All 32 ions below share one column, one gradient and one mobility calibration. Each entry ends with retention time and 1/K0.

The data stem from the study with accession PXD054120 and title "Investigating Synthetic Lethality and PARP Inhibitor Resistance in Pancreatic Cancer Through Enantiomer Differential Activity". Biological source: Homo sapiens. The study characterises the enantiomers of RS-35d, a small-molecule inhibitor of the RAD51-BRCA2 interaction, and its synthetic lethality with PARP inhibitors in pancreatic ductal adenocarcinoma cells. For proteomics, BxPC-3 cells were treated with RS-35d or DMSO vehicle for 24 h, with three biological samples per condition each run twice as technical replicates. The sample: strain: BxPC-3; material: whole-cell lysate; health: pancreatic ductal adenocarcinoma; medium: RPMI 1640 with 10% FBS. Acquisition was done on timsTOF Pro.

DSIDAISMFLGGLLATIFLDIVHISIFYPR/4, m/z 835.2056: 59.0 min, 1/K0 1.058
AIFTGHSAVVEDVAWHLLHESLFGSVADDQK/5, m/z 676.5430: 56.4 min, 1/K0 0.937
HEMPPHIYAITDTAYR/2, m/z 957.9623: 29.0 min, 1/K0 1.144
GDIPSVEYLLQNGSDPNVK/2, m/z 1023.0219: 43.6 min, 1/K0 1.245
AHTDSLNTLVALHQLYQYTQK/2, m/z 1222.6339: 41.9 min, 1/K0 1.362
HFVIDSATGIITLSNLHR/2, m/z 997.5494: 41.3 min, 1/K0 1.295
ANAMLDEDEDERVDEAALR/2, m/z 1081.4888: 30.8 min, 1/K0 1.219
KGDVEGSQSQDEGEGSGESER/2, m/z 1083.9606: 12.2 min, 1/K0 1.123
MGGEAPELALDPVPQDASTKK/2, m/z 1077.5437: 33.5 min, 1/K0 1.245
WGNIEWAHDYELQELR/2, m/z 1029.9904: 42.1 min, 1/K0 1.183
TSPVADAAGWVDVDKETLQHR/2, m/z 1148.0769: 35.9 min, 1/K0 1.294
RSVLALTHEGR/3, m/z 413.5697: 16.9 min, 1/K0 0.761
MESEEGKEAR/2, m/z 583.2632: 7.3 min, 1/K0 0.914
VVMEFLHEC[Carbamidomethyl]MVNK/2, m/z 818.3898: 35.3 min, 1/K0 1.091
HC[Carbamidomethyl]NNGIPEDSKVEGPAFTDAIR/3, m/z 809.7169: 29.6 min, 1/K0 0.972
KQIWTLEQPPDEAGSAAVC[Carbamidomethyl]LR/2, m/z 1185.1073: 37.4 min, 1/K0 1.238
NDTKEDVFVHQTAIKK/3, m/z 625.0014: 18.1 min, 1/K0 0.890
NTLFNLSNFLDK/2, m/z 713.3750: 51.0 min, 1/K0 1.014
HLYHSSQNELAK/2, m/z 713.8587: 12.4 min, 1/K0 0.998
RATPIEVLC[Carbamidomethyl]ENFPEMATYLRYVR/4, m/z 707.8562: 44.2 min, 1/K0 0.963
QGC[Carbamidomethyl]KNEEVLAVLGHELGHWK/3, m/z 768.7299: 39.1 min, 1/K0 1.047
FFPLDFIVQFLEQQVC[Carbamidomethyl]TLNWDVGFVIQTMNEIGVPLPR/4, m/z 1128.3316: 59.1 min, 1/K0 1.059
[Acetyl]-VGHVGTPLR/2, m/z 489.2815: 21.7 min, 1/K0 0.822
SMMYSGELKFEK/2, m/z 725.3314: 30.0 min, 1/K0 1.020
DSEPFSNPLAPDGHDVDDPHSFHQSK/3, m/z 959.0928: 30.9 min, 1/K0 0.984
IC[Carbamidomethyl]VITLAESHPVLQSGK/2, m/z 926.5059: 36.4 min, 1/K0 1.203
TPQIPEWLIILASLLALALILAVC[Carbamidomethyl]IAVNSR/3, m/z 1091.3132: 59.3 min, 1/K0 1.347
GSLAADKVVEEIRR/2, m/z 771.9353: 26.7 min, 1/K0 1.078
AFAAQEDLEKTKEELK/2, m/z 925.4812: 27.6 min, 1/K0 1.186
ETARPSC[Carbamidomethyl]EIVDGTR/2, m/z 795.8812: 18.6 min, 1/K0 1.022
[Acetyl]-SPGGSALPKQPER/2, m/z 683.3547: 16.8 min, 1/K0 1.007
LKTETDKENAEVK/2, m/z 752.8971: 11.5 min, 1/K0 1.020